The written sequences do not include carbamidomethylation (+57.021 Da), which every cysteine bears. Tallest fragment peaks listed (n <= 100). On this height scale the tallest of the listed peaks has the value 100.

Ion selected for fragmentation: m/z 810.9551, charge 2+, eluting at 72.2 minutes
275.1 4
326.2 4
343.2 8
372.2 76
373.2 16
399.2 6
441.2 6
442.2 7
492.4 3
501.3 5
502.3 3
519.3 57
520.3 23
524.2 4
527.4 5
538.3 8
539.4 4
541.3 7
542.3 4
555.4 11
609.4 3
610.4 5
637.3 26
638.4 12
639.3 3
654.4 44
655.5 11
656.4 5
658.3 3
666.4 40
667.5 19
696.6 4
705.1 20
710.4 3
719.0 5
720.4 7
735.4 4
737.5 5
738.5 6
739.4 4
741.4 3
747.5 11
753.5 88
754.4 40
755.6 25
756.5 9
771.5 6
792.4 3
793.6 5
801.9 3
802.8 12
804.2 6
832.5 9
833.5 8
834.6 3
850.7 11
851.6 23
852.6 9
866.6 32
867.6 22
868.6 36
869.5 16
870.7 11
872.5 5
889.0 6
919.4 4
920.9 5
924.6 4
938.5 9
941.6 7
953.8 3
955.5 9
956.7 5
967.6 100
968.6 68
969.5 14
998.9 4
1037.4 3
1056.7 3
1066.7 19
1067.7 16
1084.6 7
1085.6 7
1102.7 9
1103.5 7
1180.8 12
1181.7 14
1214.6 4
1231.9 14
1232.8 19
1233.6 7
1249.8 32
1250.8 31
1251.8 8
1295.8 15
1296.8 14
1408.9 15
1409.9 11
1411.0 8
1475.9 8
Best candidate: VILDNVTLSFFPGAK [99%]
Mods: none; Formula: C77H121N17O21; Calculated mass: 1619.8923 Da; Precursor mass error: +2.1 ppm; Explained intensity: 76%; Backbone bonds with an ion: 10 of 14; Protein: Energy-dependent translational throttle protein EttA (ettA, U1F9B2); Protein positions: 19-33; Species: Cutibacterium granulosum; Precursor neutral mass: 1619.896 Da; Residues the ladder does not order: V1-I2, P12-K15
Fragment ions:
b3+: 326.2
y4+: 372.2
y4+ isotope: 373.2
b4+: 441.2
y5-H2O+: 501.3
y5+: 519.3
y5+ isotope: 520.3
a5+: 527.4
b5-NH3+: 538.3
b5-NH3+ isotope: 539.4
b5+: 555.4
b6-NH3+: 637.3
b6-NH3+ isotope: 638.4
b6+: 654.4
b6+ isotope: 655.5
y6+: 666.4
y6+ isotope: 667.5
y13++: 705.1
y7-H2O+: 735.4
b7-H2O+: 737.5
b7-NH3+: 738.5
b7-NH3+ isotope: 739.4
y7+: 753.5
y7+ isotope: 754.4
b8-NH3+: 851.6
b8-NH3+ isotope: 852.6
y8+: 866.6
y8+ isotope: 867.6
b8+: 868.6
b8+ isotope: 869.5
b9+: 955.5
b9+ isotope: 956.7
y9+: 967.6
y9+ isotope: 968.6
y10+: 1066.7
y10+ isotope: 1067.7
b10-H2O+: 1084.6
b10+: 1102.7
b10+ isotope: 1103.5
y11+: 1180.8
b11-NH3+: 1232.8
b11-NH3+ isotope: 1233.6
b11+: 1249.8
b11+ isotope: 1250.8
y12+: 1295.8
y12+ isotope: 1296.8
y13+: 1408.9
y13+ isotope: 1409.9

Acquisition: Organism: Cutibacterium granulosum DSM 20700. Proteolysis was carried out with trypsin. Mass spectrometer: Orbitrap Fusion Lumos. Fragmentation method: CID. Fragment tolerance: 0.5 m/z.